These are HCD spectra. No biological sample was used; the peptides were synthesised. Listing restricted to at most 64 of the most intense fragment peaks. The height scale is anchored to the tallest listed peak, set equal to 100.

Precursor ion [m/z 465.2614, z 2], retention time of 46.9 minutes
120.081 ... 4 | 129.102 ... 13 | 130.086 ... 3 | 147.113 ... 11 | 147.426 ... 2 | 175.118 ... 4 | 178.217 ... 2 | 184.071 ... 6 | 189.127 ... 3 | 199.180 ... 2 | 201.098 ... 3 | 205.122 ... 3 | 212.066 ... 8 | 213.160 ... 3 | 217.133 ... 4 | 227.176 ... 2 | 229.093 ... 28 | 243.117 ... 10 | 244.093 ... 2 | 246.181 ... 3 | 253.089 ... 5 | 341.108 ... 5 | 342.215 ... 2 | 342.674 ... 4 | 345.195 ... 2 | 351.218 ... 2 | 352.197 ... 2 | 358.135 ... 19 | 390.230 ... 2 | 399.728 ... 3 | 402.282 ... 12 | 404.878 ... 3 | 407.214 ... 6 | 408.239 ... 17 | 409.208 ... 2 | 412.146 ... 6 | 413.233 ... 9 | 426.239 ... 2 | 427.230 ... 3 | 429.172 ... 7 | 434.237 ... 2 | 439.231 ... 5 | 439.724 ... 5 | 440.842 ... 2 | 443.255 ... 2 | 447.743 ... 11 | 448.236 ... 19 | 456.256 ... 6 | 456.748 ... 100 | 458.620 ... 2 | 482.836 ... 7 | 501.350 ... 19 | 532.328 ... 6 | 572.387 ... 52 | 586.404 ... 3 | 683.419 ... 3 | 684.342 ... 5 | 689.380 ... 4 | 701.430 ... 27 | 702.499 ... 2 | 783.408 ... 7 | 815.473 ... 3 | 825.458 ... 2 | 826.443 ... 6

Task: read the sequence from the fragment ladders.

The precursor at m/z 465.2614 with charge 2+ has a neutral mass of 928.508 Da.

y ladder as read from the C-terminus, with water plus a proton (19.018) as the base:
y1 147.113: +128.095 = K
y2 246.181: +99.068 = V
y3 402.282: +156.101 = R
y4 501.350: +99.068 = V
y5 572.387: +71.037 = A
y6 701.430: +129.043 = E
y7 815.473: +114.043 = N
Interval from the last y ion to the full peptide (MH+): 114.04 = N

b ladder (N-terminus first), start = proton (1.007):
b2 229.093: +228.086 = a mass that would fit M + P, or N + N
b3 358.135: +129.042 = E
b4 429.172: +71.037 = A
b6 684.342: +255.170 = a mass that would fit R + V
b7 783.408: +99.066 = V
The gap from the last b ion to the whole peptide (MH+, less water) is 128.10, which corresponds to K

The match is NNEAVRVK (calculated mass 928.509 Da).

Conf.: 0.99
Matched peaks: 129.102 = y1-H2O; 130.086 = y1-NH3; 147.113 = y1; 201.098 = a2; 212.066 = b2-NH3; 229.093 = b2; 244.093 = internal NE; 246.181 = y2; 341.108 = b3-NH3; 342.215 = y6-H2O 2+; 342.674 = b6 2+; 351.218 = y6 2+; 358.135 = b3; 399.728 = y7-NH3 2+; 402.282 = y3; 408.239 = y7 2+; 412.146 = b4-NH3; 429.172 = b4; 456.256 = precursor-H2O 2+; 456.748 = precursor-NH3 2+; 501.350 = y4; 572.387 = y5; 683.419 = y6-H2O; 684.342 = b6; 701.430 = y6; 783.408 = b7; 815.473 = y7